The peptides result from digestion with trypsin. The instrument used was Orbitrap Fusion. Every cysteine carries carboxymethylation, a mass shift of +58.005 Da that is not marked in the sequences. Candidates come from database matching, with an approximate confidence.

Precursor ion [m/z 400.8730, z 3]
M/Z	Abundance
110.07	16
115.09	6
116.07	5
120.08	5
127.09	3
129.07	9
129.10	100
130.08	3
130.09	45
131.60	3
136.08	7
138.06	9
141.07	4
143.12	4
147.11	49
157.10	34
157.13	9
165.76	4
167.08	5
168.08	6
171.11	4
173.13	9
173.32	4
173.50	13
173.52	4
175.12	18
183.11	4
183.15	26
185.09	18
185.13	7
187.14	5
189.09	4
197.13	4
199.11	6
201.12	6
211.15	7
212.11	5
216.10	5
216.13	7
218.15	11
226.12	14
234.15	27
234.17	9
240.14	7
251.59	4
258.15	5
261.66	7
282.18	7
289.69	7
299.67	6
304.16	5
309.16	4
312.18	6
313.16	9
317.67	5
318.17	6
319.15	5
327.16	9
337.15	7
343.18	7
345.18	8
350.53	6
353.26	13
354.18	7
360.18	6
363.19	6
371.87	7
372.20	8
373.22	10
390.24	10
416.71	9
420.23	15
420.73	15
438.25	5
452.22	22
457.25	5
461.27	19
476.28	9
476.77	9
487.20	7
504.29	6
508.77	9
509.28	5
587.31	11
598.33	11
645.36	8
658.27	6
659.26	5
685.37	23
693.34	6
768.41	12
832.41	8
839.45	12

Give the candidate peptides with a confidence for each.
{"SPLAM[Oxidation]SHASGVK": "confident, 99%"}

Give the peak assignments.
- y1-H2O, 129.10
- y1, 147.11
- y1-NH3, 130.09
- a2, 157.10
- y7, 685.37
- y9 2+, 452.22
- y5, 461.27
- b2, 185.09
- H immonium, 110.07
- y9-CH4SO 2+ isotope, 420.73
- y9-CH4SO 2+, 420.23
- y8-CH4SO, 768.41
- y6, 598.33
- y4, 390.24
- y10 2+, 508.77
- y8 2+, 416.71
- y10-CH4SO 2+, 476.77
- y8, 832.41
- y11 3+ isotope, 372.20
- y11 3+, 371.87
- internal PLA, 282.18
- y7 2+, 343.18
- y6 2+, 299.67
- b2-H2O, 167.08
- internal ASG, 216.10